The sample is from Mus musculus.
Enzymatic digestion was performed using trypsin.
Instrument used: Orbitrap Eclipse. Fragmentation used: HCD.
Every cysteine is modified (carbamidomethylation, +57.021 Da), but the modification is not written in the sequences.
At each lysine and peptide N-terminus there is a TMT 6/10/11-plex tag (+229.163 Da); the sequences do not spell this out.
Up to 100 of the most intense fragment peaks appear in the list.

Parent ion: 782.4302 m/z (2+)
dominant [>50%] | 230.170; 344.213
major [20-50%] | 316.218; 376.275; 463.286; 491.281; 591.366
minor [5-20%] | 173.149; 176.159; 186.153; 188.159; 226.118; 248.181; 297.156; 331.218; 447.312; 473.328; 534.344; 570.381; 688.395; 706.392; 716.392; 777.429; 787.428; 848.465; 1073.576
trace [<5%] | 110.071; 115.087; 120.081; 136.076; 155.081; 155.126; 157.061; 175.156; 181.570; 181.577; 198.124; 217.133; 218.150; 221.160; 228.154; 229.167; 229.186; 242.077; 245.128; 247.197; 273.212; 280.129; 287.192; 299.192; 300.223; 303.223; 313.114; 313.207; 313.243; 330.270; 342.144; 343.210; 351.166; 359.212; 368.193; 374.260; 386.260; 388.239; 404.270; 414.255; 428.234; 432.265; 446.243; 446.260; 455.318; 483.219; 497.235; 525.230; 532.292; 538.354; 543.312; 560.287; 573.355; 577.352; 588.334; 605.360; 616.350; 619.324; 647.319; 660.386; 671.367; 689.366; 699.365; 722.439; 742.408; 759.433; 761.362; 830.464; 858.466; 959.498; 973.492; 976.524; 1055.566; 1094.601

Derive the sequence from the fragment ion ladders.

Charge 2+ and m/z 782.4302 put the neutral mass of the precursor at 1562.846 Da.

We read the y series from the C-terminus, starting from water plus a proton (19.018):
y1 376.275: +357.257 = K(+229.16)
y2 447.312: +71.037 = A
y3 534.344: +87.032 = S
y4 591.366: +57.022 = G
y5 706.392: +115.026 = a mass that would fit D
y6 777.429: +71.037 = A
y7 848.465: +71.036 = A
y8 976.524: +128.059 = Q
y9 1073.576: +97.052 = P
Delta mass, final y ion to intact peptide (MH+): 490.28 = maybe F + N, after taking off the terminal +229.16; order not shown

b ladder (N-terminus first), start = proton (1.007):
b1 344.213: +343.206 = N with the terminal +229.16
b2 491.281: +147.068 = F
b3 588.334: +97.053 = P
b4 716.392: +128.058 = Q
b5 787.428: +71.036 = A
b6 858.466: +71.038 = A
b7 973.492: +115.026 = a mass that would fit D

What the steps support is NFPQAA<gap 115.026>GSAK; they leave the rest open.

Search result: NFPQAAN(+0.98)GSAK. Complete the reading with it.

115.026 Da is N(+0.98), whose residues add up to 115.027.
The peptide's calculated mass is 1562.846 Da.

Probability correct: 0.99
Identified fragments: F immonium 120.081, internal PQ-CO 198.124, internal FP-CO 217.133, internal PQ 226.118, tag ion 230.170, internal FP 245.128, internal PQA 297.156, a1 316.218, b1 344.213, internal PQAA 368.193, y1 376.275, y2 447.312, a2 463.286, internal PQAAN(+0.98) 483.219, b2 491.281, y3 534.344, y4-H2O 573.355, b3 588.334, y4 591.366, a4 688.395, y5-NH3 689.366, b4-NH3 699.365, y5 706.392, b4 716.392, a5 759.433, y6 777.429, b5 787.428, y7-H2O 830.464, y7 848.465, b6 858.466, y8-NH3 959.498, b7 973.492, y8 976.524, y9-H2O 1055.566, y9 1073.576